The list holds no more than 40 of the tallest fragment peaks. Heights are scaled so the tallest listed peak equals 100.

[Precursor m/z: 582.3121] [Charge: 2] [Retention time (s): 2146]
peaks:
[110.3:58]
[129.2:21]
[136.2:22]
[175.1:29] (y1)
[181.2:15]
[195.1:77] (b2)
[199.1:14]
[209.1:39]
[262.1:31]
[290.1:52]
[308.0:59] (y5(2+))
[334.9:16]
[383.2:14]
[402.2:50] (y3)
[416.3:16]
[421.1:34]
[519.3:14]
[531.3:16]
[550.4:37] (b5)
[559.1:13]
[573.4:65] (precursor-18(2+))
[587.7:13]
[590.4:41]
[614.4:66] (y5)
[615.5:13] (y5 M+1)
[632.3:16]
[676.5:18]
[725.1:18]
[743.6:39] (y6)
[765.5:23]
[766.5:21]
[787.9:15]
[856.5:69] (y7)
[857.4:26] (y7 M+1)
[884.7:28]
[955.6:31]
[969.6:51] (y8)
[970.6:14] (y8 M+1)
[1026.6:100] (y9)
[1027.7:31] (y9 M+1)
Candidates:
#1 HGLIEPDLNR, 0.99
Elemental formula: C50H82N16O16 | Precursor mass error: +0.2 ppm | Intensity explained: 55% | Bond coverage: 7 of 9 | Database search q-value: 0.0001 | Measured neutral mass: 1162.610 Da | Order not fixed by the main ion series: P6-D7, L8-N9

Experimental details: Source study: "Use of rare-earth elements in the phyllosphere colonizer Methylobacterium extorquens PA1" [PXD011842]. Source organism: Methylorubrum extorquens PA1. Cleaved with trypsin. Fragmentation was carried out by HCD, with Orbitrap Fusion as the instrument. Fragment tolerance: 0.5 m/z.